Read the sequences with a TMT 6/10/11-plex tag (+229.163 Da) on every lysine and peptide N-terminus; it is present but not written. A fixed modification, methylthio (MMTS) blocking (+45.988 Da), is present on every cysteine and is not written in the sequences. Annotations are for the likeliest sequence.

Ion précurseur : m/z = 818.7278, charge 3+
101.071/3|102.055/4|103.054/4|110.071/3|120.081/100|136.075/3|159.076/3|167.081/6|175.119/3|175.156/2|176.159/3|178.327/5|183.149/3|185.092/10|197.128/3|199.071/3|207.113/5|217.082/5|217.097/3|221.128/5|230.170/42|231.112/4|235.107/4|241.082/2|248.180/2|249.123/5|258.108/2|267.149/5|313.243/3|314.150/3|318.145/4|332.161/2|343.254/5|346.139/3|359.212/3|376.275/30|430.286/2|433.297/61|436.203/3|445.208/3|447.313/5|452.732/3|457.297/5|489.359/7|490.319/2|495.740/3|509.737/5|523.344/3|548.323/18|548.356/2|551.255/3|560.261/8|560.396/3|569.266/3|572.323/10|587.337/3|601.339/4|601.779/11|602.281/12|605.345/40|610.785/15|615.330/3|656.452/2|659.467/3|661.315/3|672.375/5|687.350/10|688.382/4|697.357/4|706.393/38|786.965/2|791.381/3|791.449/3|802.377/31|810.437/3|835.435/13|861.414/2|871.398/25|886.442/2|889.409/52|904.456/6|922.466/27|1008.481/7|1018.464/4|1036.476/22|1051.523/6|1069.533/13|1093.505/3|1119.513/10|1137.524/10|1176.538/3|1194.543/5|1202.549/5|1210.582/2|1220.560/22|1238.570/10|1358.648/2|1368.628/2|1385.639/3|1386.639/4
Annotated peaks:
| m/z | ion |
|---|---|
| 102.055 | imm. E |
| 120.081 | imm. F |
| 159.076 | internal TG |
| 199.071 | internal SE-H2O |
| 207.113 | internal SF-CO |
| 217.082 | internal SE |
| 217.097 | internal SF-H2O |
| 221.128 | internal FT-CO |
| 230.170 | whole tag |
| 231.112 | internal FT-H2O |
| 235.107 | internal SF |
| 249.123 | internal FT |
| 343.254 | b(1) |
| 376.275 | y(1) |
| 433.297 | y(2) |
| 452.732 | y(7)-H2O^2+ |
| 457.297 | b(2) |
| 548.323 | y(3) |
| 572.323 | b(3) |
| 587.337 | y(4)-H2O |
| 605.345 | y(4) |
| 687.350 | b(4) |
| 688.382 | y(5)-H2O |
| 706.393 | y(5) |
| 802.377 | b(5) |
| 835.435 | y(6) |
| 861.414 | a(6) |
| 871.398 | b(6)-H2O |
| 889.409 | b(6) |
| 904.456 | y(7)-H2O |
| 922.466 | y(7) |
| 1008.481 | a(7) |
| 1018.464 | b(7)-H2O |
| 1036.476 | b(7) |
| 1051.523 | y(8)-H2O |
| 1069.533 | y(8) |
| 1119.513 | b(8)-H2O |
| 1137.524 | b(8) |
| 1210.582 | a(9) |
| 1220.560 | b(9)-H2O |
| 1238.570 | b(9) |
| 1385.639 | b(10) |
| 1386.639 | b(10) M+1 |
Peptide: INDDDSFTTFFSETGN(deam)GK
Certainty: 0.99
Modifications: deamidation on N16; Elemental formula: C102[13C]8H162N22[15N]2O39; Theoretical neutral mass: 2453.1640 Da; Error: -1.0 ppm; Matched intensity: 75%; Protein: Tubulin alpha-8 chain (Tuba8, Q9JJZ2); Protein positions: 43-60; Order not fixed by the main ion series: none

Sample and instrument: The sample originates from Mus musculus. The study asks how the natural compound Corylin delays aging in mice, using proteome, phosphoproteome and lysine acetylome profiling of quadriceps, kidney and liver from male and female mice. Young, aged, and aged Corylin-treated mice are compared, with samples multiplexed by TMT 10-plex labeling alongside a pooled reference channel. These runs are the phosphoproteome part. Conditions of this sample: strain: C57BL/6J; material: quadriceps muscle; extract: TiO2 phosphopeptide enrichment (acetyl-lysine flow-through); sex: female; mixed groups: young, aged, aged + Corylin, pooled reference. Digestion was done with trypsin. These spectra were measured on Orbitrap Fusion Lumos.